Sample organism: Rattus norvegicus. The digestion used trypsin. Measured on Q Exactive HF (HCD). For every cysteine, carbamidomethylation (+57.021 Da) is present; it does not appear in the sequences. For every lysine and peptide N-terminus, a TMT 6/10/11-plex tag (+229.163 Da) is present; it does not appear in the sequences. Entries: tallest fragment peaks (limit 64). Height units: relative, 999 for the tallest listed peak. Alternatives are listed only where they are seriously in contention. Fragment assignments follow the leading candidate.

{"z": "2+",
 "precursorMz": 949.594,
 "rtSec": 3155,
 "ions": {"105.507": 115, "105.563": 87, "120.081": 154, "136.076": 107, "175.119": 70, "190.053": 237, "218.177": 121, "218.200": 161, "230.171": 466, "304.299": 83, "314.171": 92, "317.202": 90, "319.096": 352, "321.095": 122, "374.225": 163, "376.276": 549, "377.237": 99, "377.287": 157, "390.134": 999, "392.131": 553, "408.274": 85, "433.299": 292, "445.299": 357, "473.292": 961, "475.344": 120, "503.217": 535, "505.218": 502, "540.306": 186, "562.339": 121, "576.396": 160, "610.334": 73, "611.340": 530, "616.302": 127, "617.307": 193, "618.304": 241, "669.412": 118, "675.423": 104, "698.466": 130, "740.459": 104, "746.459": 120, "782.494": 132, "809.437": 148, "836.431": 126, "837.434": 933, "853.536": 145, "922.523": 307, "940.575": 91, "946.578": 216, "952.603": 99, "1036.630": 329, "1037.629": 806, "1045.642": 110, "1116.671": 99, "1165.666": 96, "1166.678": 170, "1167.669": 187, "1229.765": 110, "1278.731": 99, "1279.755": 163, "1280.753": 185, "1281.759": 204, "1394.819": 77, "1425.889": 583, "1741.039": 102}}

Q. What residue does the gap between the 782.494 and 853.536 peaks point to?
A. The spacing of 71.042 matches alanine (A), whose residue mass is 71.037.

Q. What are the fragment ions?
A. 230.171 cleaved tag | 314.171 internal ALE | 317.202 b1 | 374.225 b2 | 376.276 y1 | 433.299 y2 | 445.299 a3 | 473.292 b3 | 562.339 y3 | 669.412 b5 | 675.423 y4 | 746.459 y5 | 782.494 b6 | 853.536 b7 | 940.575 precursor-H2O^2 | 946.578 y7 | 952.603 b8 | 1045.642 y8 | 1116.671 y9 | 1229.765 y10 | 1425.889 y12

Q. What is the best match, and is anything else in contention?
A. SGVPVLAVSLALEGK (high)

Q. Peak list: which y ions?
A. y1, y2, y3, y4, y5, y7, y8, y9, y10 and y12.